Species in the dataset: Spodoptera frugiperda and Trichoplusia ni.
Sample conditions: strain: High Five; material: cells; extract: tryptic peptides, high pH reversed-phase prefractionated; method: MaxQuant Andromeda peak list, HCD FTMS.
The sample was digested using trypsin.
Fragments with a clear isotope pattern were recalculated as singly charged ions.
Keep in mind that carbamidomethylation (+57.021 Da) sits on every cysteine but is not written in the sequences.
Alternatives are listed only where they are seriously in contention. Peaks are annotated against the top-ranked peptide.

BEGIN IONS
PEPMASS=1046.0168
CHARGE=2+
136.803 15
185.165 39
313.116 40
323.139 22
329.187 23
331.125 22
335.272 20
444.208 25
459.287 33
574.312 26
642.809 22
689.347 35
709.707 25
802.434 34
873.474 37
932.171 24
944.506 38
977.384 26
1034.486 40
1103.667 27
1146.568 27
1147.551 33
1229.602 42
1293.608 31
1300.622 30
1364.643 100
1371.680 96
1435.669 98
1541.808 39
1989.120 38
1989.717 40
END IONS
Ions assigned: 459.287 is y4, 574.312 is y5, 689.347 is y6, 802.434 is y7, 873.474 is y8, 944.506 is y9, 1146.568 is y11, 1293.608 is y12, 1364.643 is y13, 1435.669 is y14, 1147.551 is b11, 329.187 is y3-NH3, 1229.602 is y12-CH4SO, 1371.680 is y14-CH4SO, 185.165 is a2, 313.116 is NDT-H2O internal, 331.125 is NDT internal, 444.208 is INDT internal
Assignment: VINDTLAAM[Oxidation]DSAALDDLQAK
How sure: very high
Monoisotopic mass: 2090.0202 Da
Cleavages seen: 10 of 19
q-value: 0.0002
Source protein: Glycine--tRNA ligase (LOC113494610, A0A7E5VKI3)
Taxon: Trichoplusia ni
Precursor neutral mass: 2090.019 Da